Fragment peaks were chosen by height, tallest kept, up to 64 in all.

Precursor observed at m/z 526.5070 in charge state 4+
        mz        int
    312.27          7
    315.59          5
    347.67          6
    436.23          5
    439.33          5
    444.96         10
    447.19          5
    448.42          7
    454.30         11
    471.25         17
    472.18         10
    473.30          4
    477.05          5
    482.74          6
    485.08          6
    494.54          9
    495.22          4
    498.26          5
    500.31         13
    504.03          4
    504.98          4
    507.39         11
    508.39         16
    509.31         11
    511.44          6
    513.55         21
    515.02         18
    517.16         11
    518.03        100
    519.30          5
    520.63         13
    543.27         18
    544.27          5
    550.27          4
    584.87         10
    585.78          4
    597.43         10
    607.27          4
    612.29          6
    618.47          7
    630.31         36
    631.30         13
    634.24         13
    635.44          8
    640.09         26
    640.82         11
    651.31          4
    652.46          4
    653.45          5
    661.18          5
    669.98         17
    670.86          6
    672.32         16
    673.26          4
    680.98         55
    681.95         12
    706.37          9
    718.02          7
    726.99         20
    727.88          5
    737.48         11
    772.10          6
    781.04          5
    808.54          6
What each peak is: y5 543.27; y6 +S 630.31; y10++ 584.87; y12++ +GL 669.98; y13++ +N 726.99; b6 651.31; b12++ 680.98; b13++ +L 737.48; b5-NH3 471.25; y4-H2O or b12+++ 454.30; b6-NH3 or y17-H2O+++ 634.24; y5 13C 544.27; y6 13C 631.30
What it could be: {"GQKSSYNGLHQC(cam)LSATHSK": "firm, 99%"}
Modifications: carbamidomethylation on C12 | Monoisotopic mass: 2101.9963 Da | Error: +1.2 ppm | Share of listed intensity explained: 31% | Bonds covered: 6 of 18 | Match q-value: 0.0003 | Precursor neutral mass: 2101.999 Da

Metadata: Sample conditions: run type: standard; material: synthetic tryptic peptide pool. Instrument and fragmentation method: Orbitrap Fusion ETD, CID. Fragment masses are of low resolution, good to about 0.5 m/z. Source: synthetic peptides.